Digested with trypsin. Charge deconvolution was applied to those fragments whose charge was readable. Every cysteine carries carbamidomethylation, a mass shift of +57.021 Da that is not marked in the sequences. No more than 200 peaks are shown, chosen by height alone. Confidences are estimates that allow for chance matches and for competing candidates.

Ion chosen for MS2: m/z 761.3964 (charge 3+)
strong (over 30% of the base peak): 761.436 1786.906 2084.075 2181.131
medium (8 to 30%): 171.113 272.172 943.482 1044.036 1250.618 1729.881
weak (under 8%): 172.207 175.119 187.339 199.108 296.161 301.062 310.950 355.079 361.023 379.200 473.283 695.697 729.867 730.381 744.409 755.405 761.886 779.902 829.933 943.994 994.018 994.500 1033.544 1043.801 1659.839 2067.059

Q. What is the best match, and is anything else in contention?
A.
1. TPPTVGATVGVASTPSDRDANLR, near certain, 99%

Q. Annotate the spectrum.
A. 2084.075 (y21), 2181.131 (y22), 1786.906 (y18), 171.113 (a2), 943.482 (y19(2+)), 1729.881 (y17), 199.108 (b2), 994.018 (y20(2+)), 829.933 (y16(2+)), 729.867 (y14(2+)), 2067.059 (y21-NH3), 473.283 (y4), 1033.544 (y21-H2O(2+)), 175.119 (y1), 744.409 (y6), 296.161 (b3), 379.200 (b4-H2O)

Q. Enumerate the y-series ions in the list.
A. y1, y4, y6, y14, y16, y17, y18, y19, y20, y21 and y22.

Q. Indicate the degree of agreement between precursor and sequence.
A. The calculated m/z is 761.3960, so the error is +0.5 ppm.

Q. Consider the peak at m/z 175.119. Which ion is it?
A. At m/z 175.119: y1, corresponding to the last residue (R), charge 1+.

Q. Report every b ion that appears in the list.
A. b2 and b3.